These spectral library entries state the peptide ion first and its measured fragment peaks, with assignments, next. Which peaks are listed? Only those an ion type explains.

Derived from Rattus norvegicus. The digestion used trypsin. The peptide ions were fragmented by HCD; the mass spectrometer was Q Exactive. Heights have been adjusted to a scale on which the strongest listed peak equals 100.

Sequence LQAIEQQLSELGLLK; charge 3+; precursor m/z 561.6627
(147.113 12) [y1]
(157.134 9) [int AI-CO]
(185.129 10) [int AI]
(217.081 11) [int SE]
(225.124 11) [b2-NH3]
(240.098 28) [int EQ-H2O]
(242.149 38) [b2]
(257.124 6) [int QQ]
(258.109 6) [int EQ]
(260.196 18) [y2]
(284.196 6) [int LGL]
(313.187 57) [b3]
(371.190 6) [int IEQ]
(387.187 12) [int SELG]
(398.278 11) [a4]
(426.272 23) [b4]
(430.303 24) [y4]
(442.229 17) [int QAIE]
(543.386 24) [y5]
(555.313 21) [b5]
(672.428 20) [y6]
(759.461 100) [y7]
(811.433 14) [b7]
(872.545 30) [y8]
Estimated probability: 99%